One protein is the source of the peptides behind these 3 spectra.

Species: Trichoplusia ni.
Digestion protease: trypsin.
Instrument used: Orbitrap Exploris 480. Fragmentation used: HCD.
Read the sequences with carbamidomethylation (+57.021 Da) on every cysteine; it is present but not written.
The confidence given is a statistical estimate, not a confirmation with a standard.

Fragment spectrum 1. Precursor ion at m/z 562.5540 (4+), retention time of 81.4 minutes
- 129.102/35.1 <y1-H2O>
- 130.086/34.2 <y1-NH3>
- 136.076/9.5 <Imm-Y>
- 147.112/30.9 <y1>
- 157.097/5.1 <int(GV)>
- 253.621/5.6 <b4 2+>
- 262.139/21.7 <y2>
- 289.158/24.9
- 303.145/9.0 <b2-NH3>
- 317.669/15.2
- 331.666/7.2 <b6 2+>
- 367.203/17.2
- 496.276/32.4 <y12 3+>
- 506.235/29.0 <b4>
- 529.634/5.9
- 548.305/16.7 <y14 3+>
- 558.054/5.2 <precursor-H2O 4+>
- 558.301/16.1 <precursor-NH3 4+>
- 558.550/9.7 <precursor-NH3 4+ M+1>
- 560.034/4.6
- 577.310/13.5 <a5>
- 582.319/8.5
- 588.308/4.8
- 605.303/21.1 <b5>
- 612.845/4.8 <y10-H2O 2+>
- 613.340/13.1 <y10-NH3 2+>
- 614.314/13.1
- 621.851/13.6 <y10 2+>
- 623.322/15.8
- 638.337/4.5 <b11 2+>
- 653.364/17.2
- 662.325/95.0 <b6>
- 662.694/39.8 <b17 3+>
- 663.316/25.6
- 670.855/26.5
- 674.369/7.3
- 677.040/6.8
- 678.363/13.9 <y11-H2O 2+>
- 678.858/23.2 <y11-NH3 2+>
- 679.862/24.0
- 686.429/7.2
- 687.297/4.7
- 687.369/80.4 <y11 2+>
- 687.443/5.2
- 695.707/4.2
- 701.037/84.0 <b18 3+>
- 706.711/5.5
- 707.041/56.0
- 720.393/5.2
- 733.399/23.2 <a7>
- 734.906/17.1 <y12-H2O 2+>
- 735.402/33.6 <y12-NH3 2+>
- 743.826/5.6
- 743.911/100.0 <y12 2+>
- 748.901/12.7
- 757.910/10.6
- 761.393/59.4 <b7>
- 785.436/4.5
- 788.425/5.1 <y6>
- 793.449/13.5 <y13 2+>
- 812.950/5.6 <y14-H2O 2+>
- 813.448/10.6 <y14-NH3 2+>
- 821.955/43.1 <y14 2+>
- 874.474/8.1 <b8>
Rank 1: YREGVGVIMNRLAQRIEDK, probability 99%

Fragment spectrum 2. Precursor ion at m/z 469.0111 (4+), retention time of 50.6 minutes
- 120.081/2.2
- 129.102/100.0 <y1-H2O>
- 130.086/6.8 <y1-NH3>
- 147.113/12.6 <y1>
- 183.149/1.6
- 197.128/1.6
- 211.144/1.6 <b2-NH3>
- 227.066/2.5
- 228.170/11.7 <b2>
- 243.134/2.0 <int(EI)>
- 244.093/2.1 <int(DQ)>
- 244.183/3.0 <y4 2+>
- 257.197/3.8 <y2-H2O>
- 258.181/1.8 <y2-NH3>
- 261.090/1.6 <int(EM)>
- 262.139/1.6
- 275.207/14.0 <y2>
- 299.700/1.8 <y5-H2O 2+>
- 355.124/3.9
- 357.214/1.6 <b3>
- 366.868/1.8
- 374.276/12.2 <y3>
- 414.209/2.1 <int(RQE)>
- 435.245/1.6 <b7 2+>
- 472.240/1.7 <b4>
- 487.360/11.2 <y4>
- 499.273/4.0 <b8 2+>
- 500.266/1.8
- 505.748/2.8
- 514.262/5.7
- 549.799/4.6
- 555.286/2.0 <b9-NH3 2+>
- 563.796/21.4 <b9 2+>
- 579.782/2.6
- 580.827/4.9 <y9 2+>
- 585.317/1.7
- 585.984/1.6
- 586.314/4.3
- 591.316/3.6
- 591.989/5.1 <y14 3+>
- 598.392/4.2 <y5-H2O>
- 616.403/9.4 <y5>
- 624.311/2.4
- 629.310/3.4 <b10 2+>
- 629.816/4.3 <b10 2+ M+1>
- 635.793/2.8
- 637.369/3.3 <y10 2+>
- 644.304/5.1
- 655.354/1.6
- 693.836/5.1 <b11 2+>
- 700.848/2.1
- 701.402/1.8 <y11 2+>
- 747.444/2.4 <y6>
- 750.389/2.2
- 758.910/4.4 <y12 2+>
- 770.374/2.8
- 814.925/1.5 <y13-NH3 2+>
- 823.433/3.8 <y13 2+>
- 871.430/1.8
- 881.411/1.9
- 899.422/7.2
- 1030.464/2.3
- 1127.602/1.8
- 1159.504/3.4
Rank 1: VKEDQIRQEMEIVKK, probability 99%

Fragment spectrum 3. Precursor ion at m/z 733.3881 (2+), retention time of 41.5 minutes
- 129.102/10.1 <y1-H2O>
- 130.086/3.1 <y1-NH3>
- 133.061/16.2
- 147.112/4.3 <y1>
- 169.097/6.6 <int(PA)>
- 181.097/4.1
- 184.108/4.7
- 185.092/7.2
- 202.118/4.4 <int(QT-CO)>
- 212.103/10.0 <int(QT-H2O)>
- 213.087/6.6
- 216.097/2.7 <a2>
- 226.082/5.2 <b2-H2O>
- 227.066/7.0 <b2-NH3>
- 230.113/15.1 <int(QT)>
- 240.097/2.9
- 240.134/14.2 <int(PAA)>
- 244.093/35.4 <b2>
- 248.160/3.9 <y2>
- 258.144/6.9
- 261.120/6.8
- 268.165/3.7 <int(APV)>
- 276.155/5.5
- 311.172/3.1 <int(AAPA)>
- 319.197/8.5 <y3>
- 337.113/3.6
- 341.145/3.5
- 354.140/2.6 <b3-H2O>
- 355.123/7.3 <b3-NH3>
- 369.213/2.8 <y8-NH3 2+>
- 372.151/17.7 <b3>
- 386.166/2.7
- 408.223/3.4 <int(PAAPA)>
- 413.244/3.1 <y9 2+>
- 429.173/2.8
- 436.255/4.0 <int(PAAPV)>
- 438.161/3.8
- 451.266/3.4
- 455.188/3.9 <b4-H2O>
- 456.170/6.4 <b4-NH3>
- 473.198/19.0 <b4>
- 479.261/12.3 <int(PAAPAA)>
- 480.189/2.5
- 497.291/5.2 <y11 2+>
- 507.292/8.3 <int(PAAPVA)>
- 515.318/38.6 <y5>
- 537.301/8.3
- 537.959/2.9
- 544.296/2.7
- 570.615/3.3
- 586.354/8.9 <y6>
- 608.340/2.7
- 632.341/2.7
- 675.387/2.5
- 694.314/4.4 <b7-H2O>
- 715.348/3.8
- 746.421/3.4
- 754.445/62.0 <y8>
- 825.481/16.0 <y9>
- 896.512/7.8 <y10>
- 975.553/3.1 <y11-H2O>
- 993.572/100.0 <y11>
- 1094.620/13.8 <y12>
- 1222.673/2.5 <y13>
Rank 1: DQQTPAAPAAPVATK, probability 99%

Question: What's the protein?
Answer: non-specific serine/threonine protein kinase (LOC113492874, A0A7E5VDN2).

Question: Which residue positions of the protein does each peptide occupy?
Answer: YREGVGVIMNRLAQRIEDK (225-243), DQQTPAAPAAPVATK (864-878), VKEDQIRQEMEIVKK (1009-1023).

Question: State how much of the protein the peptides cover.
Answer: 49/1384 residues (4%).